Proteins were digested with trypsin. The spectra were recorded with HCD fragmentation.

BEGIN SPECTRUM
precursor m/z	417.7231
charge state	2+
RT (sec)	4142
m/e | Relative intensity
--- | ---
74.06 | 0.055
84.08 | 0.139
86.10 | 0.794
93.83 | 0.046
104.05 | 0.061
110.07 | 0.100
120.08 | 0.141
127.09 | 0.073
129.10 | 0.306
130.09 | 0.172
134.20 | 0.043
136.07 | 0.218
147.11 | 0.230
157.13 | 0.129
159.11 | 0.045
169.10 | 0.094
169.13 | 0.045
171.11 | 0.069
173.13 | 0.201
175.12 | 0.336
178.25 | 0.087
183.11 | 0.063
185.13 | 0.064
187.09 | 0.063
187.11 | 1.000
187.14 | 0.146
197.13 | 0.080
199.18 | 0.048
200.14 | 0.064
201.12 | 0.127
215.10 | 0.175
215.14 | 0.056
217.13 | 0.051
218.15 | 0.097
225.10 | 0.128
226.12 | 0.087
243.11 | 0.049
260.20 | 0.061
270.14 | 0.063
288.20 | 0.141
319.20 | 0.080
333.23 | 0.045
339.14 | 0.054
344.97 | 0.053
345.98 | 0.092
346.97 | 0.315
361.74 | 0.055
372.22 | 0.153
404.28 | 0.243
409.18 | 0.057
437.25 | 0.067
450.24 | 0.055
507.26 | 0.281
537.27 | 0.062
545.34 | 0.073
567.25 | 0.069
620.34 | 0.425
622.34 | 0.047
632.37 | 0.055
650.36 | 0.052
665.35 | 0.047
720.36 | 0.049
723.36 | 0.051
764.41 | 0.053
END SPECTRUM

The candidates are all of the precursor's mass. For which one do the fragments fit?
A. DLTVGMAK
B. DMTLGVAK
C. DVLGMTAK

Option C: DVLGMTAK. Matching b and y ions: 2 for A, 2 for B and 7 for C.

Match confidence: firm
Peak labels: 147.11 (y1), 218.15 (y2), 319.20 (y3), 450.24 (y4), 507.26 (y5), 620.34 (y6), 215.10 (b2), 129.10 (y1-H2O), 130.09 (y1-NH3), 200.14 (y2-H2O), 201.12 (y2-NH3), 187.11 (a2), 171.11 (internal-LG), 74.06 (immonium T), 84.08 (immonium K-NH3), 86.10 (immonium L/I), 104.05 (immonium M)